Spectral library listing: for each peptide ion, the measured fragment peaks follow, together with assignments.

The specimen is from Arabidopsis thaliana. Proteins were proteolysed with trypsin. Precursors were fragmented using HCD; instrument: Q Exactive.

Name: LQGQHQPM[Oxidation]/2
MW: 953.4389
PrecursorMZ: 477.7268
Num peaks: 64
68.0824 4
68.0882 5
68.0917 4
70.0658 13 immonium P
80.9484 5
84.0451 5 immonium Q-NH3
84.0813 12
86.0969 100 immonium L/I
91.0577 3
100.0758 1
101.0710 3 immonium Q
102.0551 1 y1-CH4SO
110.0714 4 immonium H
115.0864 1
129.1022 16
130.0865 1
131.1079 1
131.1178 36
158.9640 12
166.0529 11 y1
186.1233 5
194.0240 3
199.1078 7 y2-CH4SO
208.0961 6
225.1229 15 b2-NH3
239.0935 1
242.1495 17 b2
263.1057 34 y2
266.1247 12 int. QH
299.0612 1
323.1443 4 int. GQH
340.1725 4
355.0680 1
360.9135 9
364.9409 7
366.9310 15
372.1589 1
373.1521 3 y3-H2O
378.9227 7
380.1803 1
380.6722 4
382.9130 1
384.8942 1
384.9370 4
391.1634 1 y3
403.6657 1
404.1564 1
412.1782 6
421.1831 2 y7++
447.3446 1
451.2038 24 int. QGQH
460.2079 2
460.9117 9
472.9078 3
528.2228 2 y4
532.4312 3
548.8915 4
548.9735 3
561.2524 1
562.2354 6
649.3070 1 y6-CH4SO
672.3417 1
713.3039 9 y6
771.4067 4
Probability correct: 0.98